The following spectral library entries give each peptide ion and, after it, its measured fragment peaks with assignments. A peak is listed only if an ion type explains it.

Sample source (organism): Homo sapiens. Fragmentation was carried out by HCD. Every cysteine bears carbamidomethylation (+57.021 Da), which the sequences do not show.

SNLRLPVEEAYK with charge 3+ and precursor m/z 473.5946
MZ:102.055 | abundance:307 | assignment:imm(E)
MZ:129.103 | abundance:566 | assignment:y1-H2O
MZ:130.086 | abundance:396 | assignment:y1-NH3
MZ:136.076 | abundance:999 | assignment:imm(Y)
MZ:147.113 | abundance:615 | assignment:y1
MZ:169.134 | abundance:188 | assignment:internal PV-CO
MZ:185.056 | abundance:104 | assignment:b2-NH3
MZ:197.129 | abundance:229 | assignment:internal PV
MZ:202.082 | abundance:255 | assignment:b2
MZ:310.176 | abundance:469 | assignment:y2
MZ:330.130 | abundance:113 | assignment:internal EEA
MZ:332.693 | abundance:265 | assignment:b6-NH3 2+
MZ:341.206 | abundance:246 | assignment:b6 2+
MZ:381.214 | abundance:322 | assignment:y3
MZ:418.214 | abundance:229 | assignment:y7 2+
MZ:454.242 | abundance:306 | assignment:b4-NH3
MZ:471.268 | abundance:545 | assignment:b4
MZ:510.256 | abundance:247 | assignment:y4
MZ:552.804 | abundance:96 | assignment:y9 2+
MZ:556.356 | abundance:252 | assignment:a5
MZ:567.325 | abundance:497 | assignment:b5-NH3
MZ:584.350 | abundance:989 | assignment:b5
MZ:609.346 | abundance:474 | assignment:y10 2+
MZ:621.289 | abundance:274 | assignment:y5-H2O
MZ:639.298 | abundance:912 | assignment:y5
MZ:666.370 | abundance:294 | assignment:y11 2+
MZ:738.364 | abundance:328 | assignment:y6
MZ:835.418 | abundance:300 | assignment:y7
Confidence: 99%

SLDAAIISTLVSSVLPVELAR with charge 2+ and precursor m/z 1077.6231
MZ:175.119 | abundance:91 | assignment:y1
MZ:201.123 | abundance:48 | assignment:b2
MZ:246.156 | abundance:74 | assignment:y2
MZ:256.165 | abundance:52 | assignment:internal AAI
MZ:258.108 | abundance:85 | assignment:internal DAA
MZ:316.150 | abundance:106 | assignment:b3
MZ:326.170 | abundance:50 | assignment:internal PVE
MZ:359.239 | abundance:129 | assignment:y3
MZ:369.177 | abundance:86 | assignment:b4-H2O
MZ:369.250 | abundance:34 | assignment:internal AAII
MZ:371.192 | abundance:118 | assignment:internal LDAA
MZ:387.187 | abundance:86 | assignment:b4
MZ:430.231 | abundance:63 | assignment:a5
MZ:439.257 | abundance:43 | assignment:internal LPVE
MZ:440.213 | abundance:443 | assignment:b5-H2O
MZ:458.224 | abundance:454 | assignment:b5
MZ:488.282 | abundance:78 | assignment:y4
MZ:543.313 | abundance:74 | assignment:a6
MZ:553.297 | abundance:332 | assignment:b6-H2O
MZ:571.308 | abundance:477 | assignment:b6
MZ:666.381 | abundance:124 | assignment:b7-H2O
MZ:753.411 | abundance:47 | assignment:b8-H2O
MZ:771.424 | abundance:74 | assignment:b8
MZ:797.486 | abundance:757 | assignment:y7
MZ:854.461 | abundance:181 | assignment:b9-H2O
MZ:872.471 | abundance:71 | assignment:b9
MZ:896.555 | abundance:326 | assignment:y8
MZ:967.545 | abundance:195 | assignment:b10-H2O
MZ:983.587 | abundance:448 | assignment:y9
MZ:1052.609 | abundance:39 | assignment:y10-H2O
MZ:1066.613 | abundance:39 | assignment:b11-H2O
MZ:1070.620 | abundance:999 | assignment:y10
MZ:1084.628 | abundance:74 | assignment:b11
MZ:1169.689 | abundance:903 | assignment:y11
MZ:1282.773 | abundance:294 | assignment:y12
MZ:1383.823 | abundance:186 | assignment:y13
MZ:1470.853 | abundance:491 | assignment:b15
MZ:1583.939 | abundance:264 | assignment:y15
MZ:1697.014 | abundance:60 | assignment:y16
Confidence: 98%

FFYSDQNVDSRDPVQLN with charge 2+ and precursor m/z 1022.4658
MZ:169.134 | abundance:90 | assignment:internal PV-CO
MZ:197.127 | abundance:89 | assignment:internal PV
MZ:229.118 | abundance:113 | assignment:y2-NH3
MZ:246.145 | abundance:106 | assignment:y2
MZ:251.103 | abundance:59 | assignment:internal YS
MZ:267.149 | abundance:999 | assignment:a2
MZ:283.142 | abundance:79 | assignment:internal FY-CO
MZ:295.143 | abundance:685 | assignment:b2
MZ:311.139 | abundance:73 | assignment:internal FY
MZ:325.185 | abundance:83 | assignment:internal PVQ
MZ:356.193 | abundance:123 | assignment:y3-H2O
MZ:374.206 | abundance:59 | assignment:y3
MZ:458.211 | abundance:76 | assignment:b3
MZ:841.443 | abundance:79 | assignment:y7
MZ:911.452 | abundance:140 | assignment:y8-NH3
MZ:928.480 | abundance:309 | assignment:y8
MZ:1026.482 | abundance:122 | assignment:y9-NH3
MZ:1043.504 | abundance:317 | assignment:y9
MZ:1142.583 | abundance:84 | assignment:y10
MZ:1143.589 | abundance:92 | assignment:y10 M+1
MZ:1256.626 | abundance:102 | assignment:y11
MZ:1367.637 | abundance:206 | assignment:y12-NH3
MZ:1384.682 | abundance:79 | assignment:y12
MZ:1474.627 | abundance:290 | assignment:b12
MZ:1586.725 | abundance:91 | assignment:y14
MZ:1642.739 | abundance:405 | assignment:a14
MZ:1670.729 | abundance:108 | assignment:b14
Confidence: 90%

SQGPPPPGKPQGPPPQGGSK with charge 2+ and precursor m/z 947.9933
MZ:127.087 | abundance:163 | assignment:internal GP-CO
MZ:155.082 | abundance:296 | assignment:internal GP
MZ:195.113 | abundance:60 | assignment:internal PP
MZ:216.098 | abundance:157 | assignment:b2
MZ:252.135 | abundance:115 | assignment:internal GPP
MZ:256.093 | abundance:47 | assignment:b3-NH3
MZ:273.120 | abundance:329 | assignment:b3
MZ:291.167 | abundance:56 | assignment:y3
MZ:348.188 | abundance:231 | assignment:y4
MZ:352.162 | abundance:56 | assignment:b4-H2O
MZ:353.145 | abundance:151 | assignment:b4-NH3
MZ:370.172 | abundance:93 | assignment:b4
MZ:380.230 | abundance:175 | assignment:internal PPGK
MZ:449.215 | abundance:74 | assignment:b5-H2O
MZ:450.200 | abundance:53 | assignment:b5-NH3
MZ:467.225 | abundance:249 | assignment:b5
MZ:477.282 | abundance:238 | assignment:internal PPPGK
MZ:546.269 | abundance:53 | assignment:b6-H2O
MZ:564.278 | abundance:60 | assignment:b6
MZ:573.300 | abundance:165 | assignment:y6
MZ:574.338 | abundance:163 | assignment:internal PPPPGK
MZ:666.358 | abundance:64 | assignment:y14 2+
MZ:670.352 | abundance:272 | assignment:y7
MZ:714.883 | abundance:484 | assignment:y15 2+
MZ:763.410 | abundance:659 | assignment:y16 2+
MZ:767.404 | abundance:339 | assignment:y8
MZ:802.930 | abundance:65 | assignment:y17-H2O 2+
MZ:811.936 | abundance:999 | assignment:y17 2+
MZ:824.425 | abundance:299 | assignment:y9
MZ:831.935 | abundance:59 | assignment:y18-NH3 2+
MZ:840.446 | abundance:892 | assignment:y18 2+
MZ:846.447 | abundance:125 | assignment:b9
MZ:895.964 | abundance:58 | assignment:y19-NH3 2+
MZ:938.987 | abundance:82 | assignment:prec-H2O 2+
MZ:939.484 | abundance:218 | assignment:prec-NH3 2+
MZ:1031.526 | abundance:48 | assignment:y11-H2O
MZ:1032.518 | abundance:50 | assignment:y11-NH3
MZ:1049.537 | abundance:972 | assignment:y11
MZ:1071.561 | abundance:103 | assignment:b11
MZ:1128.579 | abundance:123 | assignment:b12
MZ:1177.636 | abundance:105 | assignment:y12
MZ:1234.657 | abundance:126 | assignment:y13
MZ:1331.708 | abundance:495 | assignment:y14
MZ:1411.741 | abundance:55 | assignment:y15-NH3
MZ:1428.760 | abundance:872 | assignment:y15
MZ:1508.795 | abundance:58 | assignment:y16-NH3
MZ:1525.813 | abundance:817 | assignment:y16
MZ:1547.795 | abundance:59 | assignment:b16
MZ:1622.868 | abundance:45 | assignment:y17
MZ:1679.883 | abundance:65 | assignment:y18
Confidence: 99%

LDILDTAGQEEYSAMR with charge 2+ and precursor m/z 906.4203
MZ:136.075 | abundance:387 | assignment:imm(Y)
MZ:175.118 | abundance:593 | assignment:y1
MZ:201.123 | abundance:445 | assignment:a2
MZ:229.117 | abundance:757 | assignment:b2
MZ:259.092 | abundance:77 | assignment:internal EE
MZ:312.155 | abundance:134 | assignment:internal LDT-H2O
MZ:330.166 | abundance:97 | assignment:internal LDT
MZ:342.202 | abundance:694 | assignment:b3
MZ:377.197 | abundance:96 | assignment:y3
MZ:464.227 | abundance:138 | assignment:y4
MZ:627.287 | abundance:225 | assignment:y5
MZ:756.326 | abundance:127 | assignment:y6
MZ:885.379 | abundance:229 | assignment:y7
MZ:1013.420 | abundance:252 | assignment:y8
MZ:1070.456 | abundance:999 | assignment:y9
MZ:1141.499 | abundance:500 | assignment:y10
MZ:1242.547 | abundance:604 | assignment:y11
MZ:1339.565 | abundance:84 | assignment:y12-H2O
MZ:1340.555 | abundance:101 | assignment:y12-NH3
MZ:1357.576 | abundance:733 | assignment:y12
Confidence: 90%

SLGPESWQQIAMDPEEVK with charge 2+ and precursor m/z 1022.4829
MZ:143.117 | abundance:39 | assignment:internal LG-CO
MZ:147.112 | abundance:108 | assignment:y1
MZ:155.081 | abundance:133 | assignment:internal GP
MZ:171.113 | abundance:35 | assignment:internal LG
MZ:173.127 | abundance:108 | assignment:a2
MZ:199.108 | abundance:65 | assignment:internal PE-CO
MZ:201.123 | abundance:127 | assignment:b2
MZ:213.086 | abundance:35 | assignment:internal DP
MZ:227.102 | abundance:206 | assignment:internal PE
MZ:229.119 | abundance:45 | assignment:internal EV
MZ:229.154 | abundance:30 | assignment:y2-NH3
MZ:246.180 | abundance:52 | assignment:y2
MZ:258.147 | abundance:27 | assignment:b3
MZ:284.124 | abundance:188 | assignment:internal GPE
MZ:296.124 | abundance:55 | assignment:internal PES-H2O
MZ:314.134 | abundance:113 | assignment:internal PES
MZ:318.111 | abundance:38 | assignment:internal AMD
MZ:356.144 | abundance:175 | assignment:internal PEE
MZ:357.212 | abundance:51 | assignment:y3-H2O
MZ:371.156 | abundance:47 | assignment:internal GPES
MZ:375.226 | abundance:46 | assignment:y3
MZ:455.212 | abundance:141 | assignment:internal PEEV
MZ:583.307 | abundance:44 | assignment:y5-H2O
MZ:601.318 | abundance:999 | assignment:y5
MZ:716.345 | abundance:196 | assignment:y6
MZ:847.385 | abundance:164 | assignment:y7
MZ:918.422 | abundance:391 | assignment:y8
MZ:1031.509 | abundance:146 | assignment:y9
MZ:1142.533 | abundance:126 | assignment:y10-NH3
MZ:1159.554 | abundance:66 | assignment:y10
MZ:1270.603 | abundance:53 | assignment:y11-NH3
MZ:1287.613 | abundance:112 | assignment:y11
MZ:1473.721 | abundance:57 | assignment:y12
MZ:1560.714 | abundance:47 | assignment:y13
Confidence: 99%